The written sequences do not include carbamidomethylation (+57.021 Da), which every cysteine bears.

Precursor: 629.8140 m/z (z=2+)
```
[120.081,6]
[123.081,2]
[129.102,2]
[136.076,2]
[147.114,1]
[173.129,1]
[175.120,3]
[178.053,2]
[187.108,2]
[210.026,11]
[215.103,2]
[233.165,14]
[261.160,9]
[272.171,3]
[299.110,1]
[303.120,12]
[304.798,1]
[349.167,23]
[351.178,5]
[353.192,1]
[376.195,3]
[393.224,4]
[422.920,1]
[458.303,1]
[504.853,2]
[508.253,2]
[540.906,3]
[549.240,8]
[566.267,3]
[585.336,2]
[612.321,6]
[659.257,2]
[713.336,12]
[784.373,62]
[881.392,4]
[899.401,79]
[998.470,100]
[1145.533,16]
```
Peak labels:
m/z 175.120: y1 +R
m/z 376.195: y3 +NS
m/z 566.267: y4 +W[Trp->Kynurenin]
m/z 713.336: y5 +F
m/z 784.373: y6 +A
m/z 899.401: y7 +D
m/z 998.470: y8 +V
m/z 1145.533: y9 +F
m/z 261.160: b2 +IF
m/z 549.240: y4-NH3
m/z 881.392: y7-H2O
m/z 233.165: a2
m/z 187.108: internal VD-CO
m/z 215.103: internal VD
m/z 120.081: immonium F
First choice: IFVDAFW[Trp->Kynurenin]NSR
Match confidence: 0.90
Mods: oxidation to kynurenine on W7
Formula: C59H83N15O16
Cleavages seen: 8 of 9
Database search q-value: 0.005
Protein's organism: Chlamydomonas reinhardtii
Measured neutral mass: 1257.613 Da
Residues whose order the peaks leave open: N8-S9

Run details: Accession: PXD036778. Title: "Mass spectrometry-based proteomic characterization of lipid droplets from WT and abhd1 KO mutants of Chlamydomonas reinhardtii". The sample was obtained from Chlamydomonas reinhardtii. Lipid droplets were isolated from nitrogen-starved Chlamydomonas reinhardtii wild type and two abhd1 insertional knockout mutants. Label-free proteomics compares the LD protein composition between the mutants and wild type, with three replicates each. Sample details: material: isolated lipid droplets; treatment: nitrogen starvation; genotype: abhd1-1 knockout. The peptides come from proteins digested with trypsin. Tandem mass spectra were obtained on Q Exactive HF.